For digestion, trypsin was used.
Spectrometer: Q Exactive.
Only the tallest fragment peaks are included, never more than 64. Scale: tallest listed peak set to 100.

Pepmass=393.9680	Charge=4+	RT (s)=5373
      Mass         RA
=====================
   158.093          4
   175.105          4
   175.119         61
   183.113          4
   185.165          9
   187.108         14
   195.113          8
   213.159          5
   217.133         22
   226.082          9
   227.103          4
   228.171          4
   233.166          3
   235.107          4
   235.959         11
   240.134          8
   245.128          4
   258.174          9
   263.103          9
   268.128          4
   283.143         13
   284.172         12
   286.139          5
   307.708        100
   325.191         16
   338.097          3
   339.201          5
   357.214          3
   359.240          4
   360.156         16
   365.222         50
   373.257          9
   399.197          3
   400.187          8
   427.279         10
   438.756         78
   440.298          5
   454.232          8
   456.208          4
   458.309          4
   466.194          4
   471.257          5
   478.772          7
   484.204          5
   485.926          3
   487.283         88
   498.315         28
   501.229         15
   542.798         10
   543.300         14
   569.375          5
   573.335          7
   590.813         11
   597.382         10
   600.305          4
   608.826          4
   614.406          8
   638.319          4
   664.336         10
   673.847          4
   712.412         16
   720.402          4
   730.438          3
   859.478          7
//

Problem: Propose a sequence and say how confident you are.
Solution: VKENEPFDVALRR - secure, 99%

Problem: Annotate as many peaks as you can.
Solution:
- y1-NH3, 158.093
- y1, 175.119
- internal PF-CO, 217.133
- internal EP, 227.103
- b2, 228.171
- internal FD-CO, 235.107
- internal PF, 245.128
- y4++, 258.174
- internal FD, 263.103
- internal DVA, 286.139
- y5++, 307.708
- y8+++, 325.191
- b3-H2O, 339.201
- b3, 357.214
- internal PFD, 360.156
- y6++, 365.222
- y3-NH3, 427.279
- y7++, 438.756
- internal VALR, 440.298
- b4-NH3, 454.232
- b4, 471.257
- y8-NH3++, 478.772
- y8++, 487.283
- y4-NH3, 498.315
- internal KENE, 501.229
- y9-H2O++, 542.798
- y5-NH3, 597.382
- y10++, 608.826
- y5, 614.406
- y11-H2O++, 664.336
- y6-NH3, 712.412
- y7-NH3, 859.478

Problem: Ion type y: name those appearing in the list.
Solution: y1, y4, y5, y6, y7, y8 and y10.

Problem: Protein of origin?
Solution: Small ribosomal subunit protein bS21 (rpsU, Q9I5V8), residues 6 to 18.

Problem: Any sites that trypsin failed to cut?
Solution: 2, after K2 and R12.

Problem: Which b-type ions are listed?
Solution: b2, b3 and b4.